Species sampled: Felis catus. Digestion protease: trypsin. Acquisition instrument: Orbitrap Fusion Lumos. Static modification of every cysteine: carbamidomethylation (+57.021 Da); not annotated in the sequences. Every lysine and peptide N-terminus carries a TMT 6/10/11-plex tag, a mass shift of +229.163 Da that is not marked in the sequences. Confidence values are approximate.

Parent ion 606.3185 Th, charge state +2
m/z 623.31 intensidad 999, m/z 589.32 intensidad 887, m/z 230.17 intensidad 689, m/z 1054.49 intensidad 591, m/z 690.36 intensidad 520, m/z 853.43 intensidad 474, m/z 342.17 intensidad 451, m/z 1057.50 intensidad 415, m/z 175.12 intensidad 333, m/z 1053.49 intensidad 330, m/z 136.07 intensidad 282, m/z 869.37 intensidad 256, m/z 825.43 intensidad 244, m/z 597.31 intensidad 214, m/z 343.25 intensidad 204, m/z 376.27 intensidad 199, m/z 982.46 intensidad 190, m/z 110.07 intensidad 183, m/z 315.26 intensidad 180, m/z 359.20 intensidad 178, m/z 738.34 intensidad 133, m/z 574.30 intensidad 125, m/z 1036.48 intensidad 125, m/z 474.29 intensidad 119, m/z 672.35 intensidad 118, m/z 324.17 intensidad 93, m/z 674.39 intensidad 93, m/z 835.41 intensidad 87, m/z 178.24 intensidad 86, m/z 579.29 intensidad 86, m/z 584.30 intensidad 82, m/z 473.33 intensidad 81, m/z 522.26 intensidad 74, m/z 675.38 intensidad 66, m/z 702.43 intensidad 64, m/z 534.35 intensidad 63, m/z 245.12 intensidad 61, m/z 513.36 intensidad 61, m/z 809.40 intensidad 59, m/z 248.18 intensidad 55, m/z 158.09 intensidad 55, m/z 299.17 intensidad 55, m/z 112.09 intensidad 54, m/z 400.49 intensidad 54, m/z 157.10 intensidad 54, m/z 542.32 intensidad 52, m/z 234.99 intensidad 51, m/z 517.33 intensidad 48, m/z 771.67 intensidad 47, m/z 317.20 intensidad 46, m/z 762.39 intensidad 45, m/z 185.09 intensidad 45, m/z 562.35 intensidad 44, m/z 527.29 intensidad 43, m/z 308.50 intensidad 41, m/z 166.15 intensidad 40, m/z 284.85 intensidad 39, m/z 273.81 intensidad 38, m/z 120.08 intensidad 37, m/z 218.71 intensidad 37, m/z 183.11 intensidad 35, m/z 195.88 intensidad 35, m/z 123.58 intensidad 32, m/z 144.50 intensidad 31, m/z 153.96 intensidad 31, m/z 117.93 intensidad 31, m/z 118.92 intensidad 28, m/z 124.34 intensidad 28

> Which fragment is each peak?
y_1	175.12
y_3	359.20
y_4	522.26
y_5	623.31
y_6	738.34
y_7	869.37
b_1	343.25
b_2	474.29
b_3	589.32
b_4	690.36
b_5	853.43
y_1-NH3	158.09
y_2-NH3	245.12
y_3-NH3	342.17
b_4-H2O	672.35
a_1	315.26
a_5	825.43
precursor-H2O²⁺	597.31
int PS-CO	157.10
int PS	185.09
imm R-NH3	112.09
imm Y	136.07
whole tag	230.17

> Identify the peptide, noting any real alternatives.
LMDTYPSR
Posterior probability: 99%
Alternatives: none close

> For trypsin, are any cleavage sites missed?
The peptide contains none.

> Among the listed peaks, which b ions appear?
b1, b2, b3, b4 and b5.

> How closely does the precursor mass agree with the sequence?
Error +0.5 ppm vs. calculated m/z 606.3182.